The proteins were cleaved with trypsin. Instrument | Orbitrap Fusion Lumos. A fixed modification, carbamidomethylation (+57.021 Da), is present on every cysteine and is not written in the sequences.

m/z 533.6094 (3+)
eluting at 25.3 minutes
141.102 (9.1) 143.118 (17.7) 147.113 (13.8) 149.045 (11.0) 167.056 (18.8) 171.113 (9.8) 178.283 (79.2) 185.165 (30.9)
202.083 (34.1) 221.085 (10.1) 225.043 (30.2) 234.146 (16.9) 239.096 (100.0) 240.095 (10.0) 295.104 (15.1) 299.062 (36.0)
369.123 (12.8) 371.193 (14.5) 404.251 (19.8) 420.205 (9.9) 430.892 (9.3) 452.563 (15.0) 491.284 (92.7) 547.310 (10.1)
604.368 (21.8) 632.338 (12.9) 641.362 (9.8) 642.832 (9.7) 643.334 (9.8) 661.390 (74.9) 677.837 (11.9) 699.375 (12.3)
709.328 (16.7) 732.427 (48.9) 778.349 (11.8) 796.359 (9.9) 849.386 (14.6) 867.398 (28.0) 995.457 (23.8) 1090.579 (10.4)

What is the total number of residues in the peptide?
Residue count: 17.

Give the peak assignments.
147.113 y1; 234.146 y2; 404.251 y4; 491.284 y5; 604.368 y6; 661.390 y7; 732.427 y8; 1090.579 y12; 642.832 y14++; 699.375 y15++; 202.083 b2; 709.328 b7; 796.359 b8; 867.398 b9; 995.457 b11; 778.349 b8-H2O; 849.386 b9-H2O; 143.118 IG-CO internal; 171.113 IG internal; 643.334 y14++ 13C

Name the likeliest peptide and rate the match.
SNIGHAESAAGISGLSK
How sure: 0.99

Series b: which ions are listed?
b2, b7, b8, b9 and b11.

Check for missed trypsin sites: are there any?
No, none.

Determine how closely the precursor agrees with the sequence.
The m/z calculates to 533.6093, so the error is +0.2 ppm.

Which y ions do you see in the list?
y1, y2, y4, y5, y6, y7, y8, y12, y14 and y15.